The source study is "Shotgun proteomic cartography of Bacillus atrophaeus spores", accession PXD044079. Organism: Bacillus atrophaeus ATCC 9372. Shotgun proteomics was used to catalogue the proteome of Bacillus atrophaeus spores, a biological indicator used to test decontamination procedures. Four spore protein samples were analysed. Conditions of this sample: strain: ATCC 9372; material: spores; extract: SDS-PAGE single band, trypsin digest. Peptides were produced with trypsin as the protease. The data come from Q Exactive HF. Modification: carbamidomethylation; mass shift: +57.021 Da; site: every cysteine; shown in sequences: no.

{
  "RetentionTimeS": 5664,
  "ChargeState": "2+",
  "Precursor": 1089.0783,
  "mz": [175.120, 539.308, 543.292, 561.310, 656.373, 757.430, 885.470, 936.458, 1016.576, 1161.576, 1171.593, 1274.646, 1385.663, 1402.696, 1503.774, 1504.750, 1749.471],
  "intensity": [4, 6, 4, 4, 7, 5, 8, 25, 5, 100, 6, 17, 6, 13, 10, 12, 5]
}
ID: ALFQTLTQLPGAPGNEHQVR - 90%
Mods: none
Chemical formula: C96H153N29O29
Monoisotopic mass: 2176.1389 Da
Mass error: +1.4 ppm
Share of listed intensity explained: 88%
Bonds covered: 8 of 19
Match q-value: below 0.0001
Protein match: Glutamyl aminopeptidase (BATR1942_12735, A0ABM5M0B0)
Residues: 7-26
Peak assignments: y(1) at 175.12; y(4) at 539.31; y(8) at 936.46; y(11) at 1161.58; y(12) at 1274.65; y(13) at 1402.70; y(14) at 1503.77; b(5) at 561.31; b(9) at 1016.58; b(5)-H2O at 543.29; b(6)-H2O at 656.37; b(7)-H2O at 757.43; b(8)-H2O at 885.47